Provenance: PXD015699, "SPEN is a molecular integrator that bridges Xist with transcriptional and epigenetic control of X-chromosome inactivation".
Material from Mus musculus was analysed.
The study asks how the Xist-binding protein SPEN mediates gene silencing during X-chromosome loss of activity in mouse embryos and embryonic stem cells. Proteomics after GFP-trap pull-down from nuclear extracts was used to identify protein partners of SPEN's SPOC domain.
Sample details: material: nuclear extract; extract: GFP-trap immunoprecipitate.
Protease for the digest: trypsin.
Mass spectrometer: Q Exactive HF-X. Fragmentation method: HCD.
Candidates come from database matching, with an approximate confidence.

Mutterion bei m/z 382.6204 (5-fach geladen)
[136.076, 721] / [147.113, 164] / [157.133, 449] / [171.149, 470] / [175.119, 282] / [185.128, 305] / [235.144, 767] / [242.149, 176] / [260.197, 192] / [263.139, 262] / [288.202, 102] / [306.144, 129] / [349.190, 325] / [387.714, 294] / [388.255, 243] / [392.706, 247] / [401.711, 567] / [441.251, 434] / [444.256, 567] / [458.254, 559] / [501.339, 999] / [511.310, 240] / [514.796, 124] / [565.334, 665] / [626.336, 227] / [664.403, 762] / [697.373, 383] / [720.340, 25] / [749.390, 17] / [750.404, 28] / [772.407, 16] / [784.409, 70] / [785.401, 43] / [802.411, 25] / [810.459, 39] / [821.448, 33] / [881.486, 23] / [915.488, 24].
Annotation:
- 175.12: y1
- 349.19: y6^2
- 392.71: b7-H2O^2
- 401.71: b7^2
- 441.25: y8^2
- 458.25: b8^2
- 511.31: y4
- 514.80: b9^2
- 626.34: y5
- 697.37: y6
- 784.41: b7-H2O
- 802.41: b7
- 810.46: y7
- 881.49: y8
Peptide call: RRDISSSLIALADKHAR, 99%
Mods: none | Theoretical neutral mass: 1908.0653 Da | Mass error: +0.1 ppm | Share of listed intensity explained: 32% | Cleavages seen: 8 of 16 | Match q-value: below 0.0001 | Protein: Metastasis-associated protein MTA1 isoform 11 (Mta1, M1VHG6) | Organism: Mus musculus